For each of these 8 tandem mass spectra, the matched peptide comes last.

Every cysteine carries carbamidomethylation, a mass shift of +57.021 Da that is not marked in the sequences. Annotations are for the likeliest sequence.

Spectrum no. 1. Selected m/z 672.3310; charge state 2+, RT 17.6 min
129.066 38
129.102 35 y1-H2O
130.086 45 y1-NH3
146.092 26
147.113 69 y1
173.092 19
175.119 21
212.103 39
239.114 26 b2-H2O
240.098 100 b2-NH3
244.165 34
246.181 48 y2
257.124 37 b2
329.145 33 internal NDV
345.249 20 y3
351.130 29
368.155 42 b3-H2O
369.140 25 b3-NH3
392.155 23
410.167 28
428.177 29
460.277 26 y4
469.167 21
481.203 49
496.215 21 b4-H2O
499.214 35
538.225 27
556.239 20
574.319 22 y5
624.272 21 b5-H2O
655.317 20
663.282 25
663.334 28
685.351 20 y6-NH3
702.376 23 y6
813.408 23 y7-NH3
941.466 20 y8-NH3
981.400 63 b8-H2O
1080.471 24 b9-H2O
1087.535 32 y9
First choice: QQQ[+0.9840]QQQNDVVK, 95%

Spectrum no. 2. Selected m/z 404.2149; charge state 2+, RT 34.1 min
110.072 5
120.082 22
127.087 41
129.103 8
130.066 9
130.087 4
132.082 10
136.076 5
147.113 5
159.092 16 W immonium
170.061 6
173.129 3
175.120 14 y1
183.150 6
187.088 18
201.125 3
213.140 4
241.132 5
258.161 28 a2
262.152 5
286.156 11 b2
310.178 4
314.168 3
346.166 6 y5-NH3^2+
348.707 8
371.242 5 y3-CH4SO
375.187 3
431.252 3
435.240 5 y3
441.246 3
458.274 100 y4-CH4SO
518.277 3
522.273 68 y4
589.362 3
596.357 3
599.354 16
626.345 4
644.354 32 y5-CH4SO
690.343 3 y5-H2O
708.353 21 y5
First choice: VWSLM[+15.9949]R, 95%

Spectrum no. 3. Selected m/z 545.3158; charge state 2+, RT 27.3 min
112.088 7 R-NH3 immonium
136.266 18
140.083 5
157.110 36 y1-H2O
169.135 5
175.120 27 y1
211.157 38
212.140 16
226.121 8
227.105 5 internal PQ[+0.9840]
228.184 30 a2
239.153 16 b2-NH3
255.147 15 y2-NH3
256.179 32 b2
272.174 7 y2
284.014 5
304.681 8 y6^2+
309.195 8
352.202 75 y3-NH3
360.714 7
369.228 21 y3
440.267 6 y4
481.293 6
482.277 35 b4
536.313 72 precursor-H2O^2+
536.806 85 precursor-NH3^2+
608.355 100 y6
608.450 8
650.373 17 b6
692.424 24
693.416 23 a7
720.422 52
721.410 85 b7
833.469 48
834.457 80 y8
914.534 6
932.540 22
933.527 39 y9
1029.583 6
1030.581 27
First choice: RVPQ[+0.9840]PAAPPR, 99%

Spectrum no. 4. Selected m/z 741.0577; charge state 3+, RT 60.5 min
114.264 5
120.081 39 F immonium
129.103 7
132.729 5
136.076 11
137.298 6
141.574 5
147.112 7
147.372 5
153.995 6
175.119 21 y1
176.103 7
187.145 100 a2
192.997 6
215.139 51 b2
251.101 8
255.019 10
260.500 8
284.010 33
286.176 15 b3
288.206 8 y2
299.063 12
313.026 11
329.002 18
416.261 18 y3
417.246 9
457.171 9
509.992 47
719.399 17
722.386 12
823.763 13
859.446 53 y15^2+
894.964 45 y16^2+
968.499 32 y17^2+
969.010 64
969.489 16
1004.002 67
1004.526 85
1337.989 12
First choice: TIAFAGAFAAFFTRAFDQLR, 90%

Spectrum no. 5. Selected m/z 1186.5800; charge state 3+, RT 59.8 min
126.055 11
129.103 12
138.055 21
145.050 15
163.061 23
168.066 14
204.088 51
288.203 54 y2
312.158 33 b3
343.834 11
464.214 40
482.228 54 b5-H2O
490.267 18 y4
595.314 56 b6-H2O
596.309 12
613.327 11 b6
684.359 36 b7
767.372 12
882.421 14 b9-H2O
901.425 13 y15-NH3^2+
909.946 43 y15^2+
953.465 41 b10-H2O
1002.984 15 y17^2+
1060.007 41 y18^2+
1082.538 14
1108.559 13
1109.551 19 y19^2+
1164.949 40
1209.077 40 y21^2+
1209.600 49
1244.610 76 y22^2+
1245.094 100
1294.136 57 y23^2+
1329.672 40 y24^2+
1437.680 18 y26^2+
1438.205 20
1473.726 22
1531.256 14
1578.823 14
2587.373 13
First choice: [-17.0265]-QISSTLADTAVAAQVNGEPYDLERPLETDSDLR, 90%

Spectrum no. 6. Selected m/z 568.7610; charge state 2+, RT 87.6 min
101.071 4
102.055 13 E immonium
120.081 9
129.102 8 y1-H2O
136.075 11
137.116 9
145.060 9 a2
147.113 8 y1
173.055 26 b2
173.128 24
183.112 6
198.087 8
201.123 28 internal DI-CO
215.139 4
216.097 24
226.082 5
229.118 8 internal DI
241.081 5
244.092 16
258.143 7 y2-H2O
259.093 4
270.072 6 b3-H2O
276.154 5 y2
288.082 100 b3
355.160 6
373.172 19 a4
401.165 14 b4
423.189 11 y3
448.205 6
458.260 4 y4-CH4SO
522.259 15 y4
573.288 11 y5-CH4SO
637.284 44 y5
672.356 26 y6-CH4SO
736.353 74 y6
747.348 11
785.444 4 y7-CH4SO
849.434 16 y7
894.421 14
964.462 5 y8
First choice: DGDIVDVM[+15.9949]EK, 99%

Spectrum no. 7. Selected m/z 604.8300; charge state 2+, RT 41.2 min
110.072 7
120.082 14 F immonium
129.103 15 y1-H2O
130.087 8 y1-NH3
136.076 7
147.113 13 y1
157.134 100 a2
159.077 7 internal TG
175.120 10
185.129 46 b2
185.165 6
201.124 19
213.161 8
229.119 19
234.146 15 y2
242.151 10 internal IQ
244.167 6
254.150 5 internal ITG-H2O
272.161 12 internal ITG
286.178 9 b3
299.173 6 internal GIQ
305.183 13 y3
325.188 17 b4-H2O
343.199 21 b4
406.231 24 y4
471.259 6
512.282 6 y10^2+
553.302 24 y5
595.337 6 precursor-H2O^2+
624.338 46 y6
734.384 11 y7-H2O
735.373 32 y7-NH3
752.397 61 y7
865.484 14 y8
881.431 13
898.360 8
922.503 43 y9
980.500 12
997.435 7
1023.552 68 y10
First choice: AITGIQAFTASK via the M+1 peak, 90%

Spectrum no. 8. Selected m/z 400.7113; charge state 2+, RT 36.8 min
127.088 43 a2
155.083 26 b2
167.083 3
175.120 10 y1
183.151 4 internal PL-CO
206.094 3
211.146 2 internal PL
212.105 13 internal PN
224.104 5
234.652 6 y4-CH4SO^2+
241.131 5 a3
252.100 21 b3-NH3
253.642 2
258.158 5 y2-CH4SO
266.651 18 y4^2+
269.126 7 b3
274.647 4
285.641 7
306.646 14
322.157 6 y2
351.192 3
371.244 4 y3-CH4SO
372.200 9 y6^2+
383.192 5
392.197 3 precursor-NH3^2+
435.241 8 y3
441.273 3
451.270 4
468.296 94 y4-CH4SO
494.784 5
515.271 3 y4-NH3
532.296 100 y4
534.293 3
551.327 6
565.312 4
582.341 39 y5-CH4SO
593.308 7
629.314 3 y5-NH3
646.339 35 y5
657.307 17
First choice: GPNPLM[+15.9949]R, 99%

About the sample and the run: The sample material stems from Homo sapiens. Protein cleavage by trypsin. MS/MS fragmentation: HCD.